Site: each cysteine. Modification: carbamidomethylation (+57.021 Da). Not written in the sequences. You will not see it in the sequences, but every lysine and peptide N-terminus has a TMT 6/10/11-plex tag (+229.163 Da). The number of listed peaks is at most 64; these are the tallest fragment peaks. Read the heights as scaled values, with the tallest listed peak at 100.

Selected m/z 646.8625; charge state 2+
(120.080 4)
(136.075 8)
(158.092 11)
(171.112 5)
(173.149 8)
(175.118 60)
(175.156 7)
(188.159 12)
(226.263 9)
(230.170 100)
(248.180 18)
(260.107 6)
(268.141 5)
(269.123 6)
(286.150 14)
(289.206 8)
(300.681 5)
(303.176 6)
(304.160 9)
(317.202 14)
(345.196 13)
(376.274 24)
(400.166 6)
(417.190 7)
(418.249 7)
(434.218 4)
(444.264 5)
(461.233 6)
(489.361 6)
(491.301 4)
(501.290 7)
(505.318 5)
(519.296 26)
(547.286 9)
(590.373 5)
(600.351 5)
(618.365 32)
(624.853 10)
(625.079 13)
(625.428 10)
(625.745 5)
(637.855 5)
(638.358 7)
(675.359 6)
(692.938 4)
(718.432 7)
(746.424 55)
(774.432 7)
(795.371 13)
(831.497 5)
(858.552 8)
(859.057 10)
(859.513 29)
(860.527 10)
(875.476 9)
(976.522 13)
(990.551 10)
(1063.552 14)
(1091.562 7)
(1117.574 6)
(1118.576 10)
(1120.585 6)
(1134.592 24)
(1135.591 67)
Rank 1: STTVQLMQR (prob. 0.99)
Modified residues: only the fixed ones
Elemental formula: C51[13C]4H98N15[15N]O17S
Calculated monoisotopic mass: 1291.7121 Da
Source protein: ATP-dependent translocase ABCB1 (ABCB1, P08183)
Location: 434-442
Species: Homo sapiens
Labelled peaks: 230.170 = whole tag; 175.118 = y1; 746.424 = b5; 618.365 = b4; 859.513 = b6; 519.296 = b3; 286.150 = y2-NH3; 317.202 = b1; 976.522 = y8; 158.092 = y1-NH3; 990.551 = b7; 875.476 = y7; 289.206 = a1; 718.432 = a5; 417.190 = y3-NH3; 501.290 = b3-H2O; 638.358 = precursor-H2O²⁺ isotope; 774.432 = y6; 418.249 = b2; 303.176 = y2; 260.107 = MQ internal; 675.359 = y5; 637.855 = precursor-H2O²⁺; 590.373 = a4; 600.351 = b4-H2O; 434.218 = y3; 491.301 = a3

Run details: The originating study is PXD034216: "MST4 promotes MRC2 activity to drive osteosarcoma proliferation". This one is from Homo sapiens. Recorded for this sample: strain: SaOS-2; material: osteosarcoma cells; tmt mix: MST4 overexpression and empty vector control, three replicates each. The proteins had been digested by trypsin. Spectra were recorded on Orbitrap Fusion using HCD fragmentation.